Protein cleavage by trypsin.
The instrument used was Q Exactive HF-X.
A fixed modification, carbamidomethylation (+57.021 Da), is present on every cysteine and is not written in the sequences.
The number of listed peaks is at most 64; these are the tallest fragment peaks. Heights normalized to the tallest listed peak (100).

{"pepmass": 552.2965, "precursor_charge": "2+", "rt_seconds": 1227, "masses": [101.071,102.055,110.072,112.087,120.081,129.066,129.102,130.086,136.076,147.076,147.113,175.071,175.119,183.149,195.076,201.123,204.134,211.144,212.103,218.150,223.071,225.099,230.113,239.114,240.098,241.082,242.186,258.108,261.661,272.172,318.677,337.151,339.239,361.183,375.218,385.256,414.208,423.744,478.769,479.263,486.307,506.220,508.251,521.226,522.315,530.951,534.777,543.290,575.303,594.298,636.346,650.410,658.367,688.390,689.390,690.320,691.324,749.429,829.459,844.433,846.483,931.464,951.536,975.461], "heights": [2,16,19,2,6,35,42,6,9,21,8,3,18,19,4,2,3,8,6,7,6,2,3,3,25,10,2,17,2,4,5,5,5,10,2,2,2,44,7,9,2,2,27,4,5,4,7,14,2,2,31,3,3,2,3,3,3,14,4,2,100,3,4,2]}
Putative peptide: QERLLEMGK
Confidence in the match: 80%
Close rivals: something else [20%]
Precursor neutral mass: 1102.578 Da
Fragment annotation:
y7 846.483
y7++ 423.744
y1-H2O 129.102
b2-H2O 240.098
b2 258.108
imm(E) 102.055
parent-H2O++ 543.290
b2-NH3 241.082
y8-H2O++ 479.263
y1 147.113
y1-NH3 130.086
y7-NH3 829.459
y2 204.134
a2 230.113
b3 414.208
a1 101.071
imm(R-NH3) 112.087